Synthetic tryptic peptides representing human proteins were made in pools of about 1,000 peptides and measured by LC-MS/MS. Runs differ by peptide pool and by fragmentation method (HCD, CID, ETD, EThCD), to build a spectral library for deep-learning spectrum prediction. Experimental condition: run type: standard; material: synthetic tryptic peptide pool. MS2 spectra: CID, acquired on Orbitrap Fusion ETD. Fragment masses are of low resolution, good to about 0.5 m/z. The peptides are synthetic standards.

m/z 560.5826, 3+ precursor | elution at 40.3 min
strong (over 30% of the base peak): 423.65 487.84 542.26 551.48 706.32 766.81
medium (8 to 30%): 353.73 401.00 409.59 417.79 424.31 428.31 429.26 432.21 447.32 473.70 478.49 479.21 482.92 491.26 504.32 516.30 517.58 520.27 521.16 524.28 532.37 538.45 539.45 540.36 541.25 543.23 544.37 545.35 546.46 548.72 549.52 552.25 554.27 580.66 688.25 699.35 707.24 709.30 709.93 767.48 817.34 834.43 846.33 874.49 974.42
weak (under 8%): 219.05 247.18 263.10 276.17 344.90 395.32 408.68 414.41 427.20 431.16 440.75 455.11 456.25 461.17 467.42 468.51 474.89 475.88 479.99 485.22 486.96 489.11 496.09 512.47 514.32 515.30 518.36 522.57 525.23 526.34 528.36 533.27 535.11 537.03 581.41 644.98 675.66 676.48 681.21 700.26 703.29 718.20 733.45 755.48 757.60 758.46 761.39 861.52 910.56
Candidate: DIHGFEFQWKEDE
Probability correct: 99%
Mods: none
Molecular formula: C77H102N18O25
Calculated monoisotopic mass: 1678.7264 Da
Precursor error: -0.2 ppm
Bonds covered: 7 of 12
Specificity: one end was not made by the enzyme
What each peak is: 263.10 y2; 520.27 y4; 706.32 y5; 353.73 y5^2; 834.43 y6; 417.79 y6^2; 491.26 y7^2; 699.35 b6; 846.33 b7; 423.65 b7^2; 974.42 b8; 487.84 b8^2; 644.98 b10^2; 709.30 b11^2; 766.81 b12^2; 817.34 y6-NH3; 521.16 y4 iso1; 700.26 b6 iso1; 707.24 y5 iso1